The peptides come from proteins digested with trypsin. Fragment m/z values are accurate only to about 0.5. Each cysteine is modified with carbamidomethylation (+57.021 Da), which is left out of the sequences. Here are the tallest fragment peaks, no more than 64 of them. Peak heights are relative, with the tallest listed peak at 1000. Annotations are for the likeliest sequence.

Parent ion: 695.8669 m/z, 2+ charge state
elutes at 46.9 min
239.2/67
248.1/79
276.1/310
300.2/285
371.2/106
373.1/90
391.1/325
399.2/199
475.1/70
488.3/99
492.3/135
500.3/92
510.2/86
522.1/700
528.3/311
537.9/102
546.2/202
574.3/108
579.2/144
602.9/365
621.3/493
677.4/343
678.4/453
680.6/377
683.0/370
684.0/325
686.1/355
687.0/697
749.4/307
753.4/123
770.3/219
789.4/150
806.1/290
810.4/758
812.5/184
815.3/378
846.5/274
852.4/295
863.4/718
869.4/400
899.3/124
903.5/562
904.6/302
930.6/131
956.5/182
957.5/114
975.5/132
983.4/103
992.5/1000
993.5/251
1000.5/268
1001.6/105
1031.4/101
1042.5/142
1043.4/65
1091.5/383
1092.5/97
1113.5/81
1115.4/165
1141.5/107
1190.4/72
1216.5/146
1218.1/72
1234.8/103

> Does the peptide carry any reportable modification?
No.

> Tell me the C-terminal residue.
That is arginine (R).

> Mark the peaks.
492.3 -> y4+, 579.2 -> y5+ +S, 789.4 -> y7+ +PL, 846.5 -> y8+ +G, 903.5 -> y9+ +G, 488.3 -> b4+, 812.5 -> b8+, 899.3 -> b9+ +S, 956.5 -> b10+ +G, 1216.5 -> b12+ +PY, 475.1 -> y4-NH3+, 1042.5 -> y10-NH3+, 528.3 -> b5-NH3+, 574.3 -> a6+, 687.0 -> parent-H2O++, 904.6 -> y9+ 13C, 957.5 -> b10+ 13C, 1043.4 -> y10-NH3+ 13C

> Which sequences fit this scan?
SMLRGGPLSGPYR (99%)

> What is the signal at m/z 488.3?
Peak at m/z 488.3, assigned b4+: the first 4 residues (SMLR), charge 1+.

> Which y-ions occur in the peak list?
y4, y5, y7, y8 and y9.

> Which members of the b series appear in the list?
b4, b8, b9, b10 and b12.

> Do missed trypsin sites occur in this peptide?
1, namely after R4.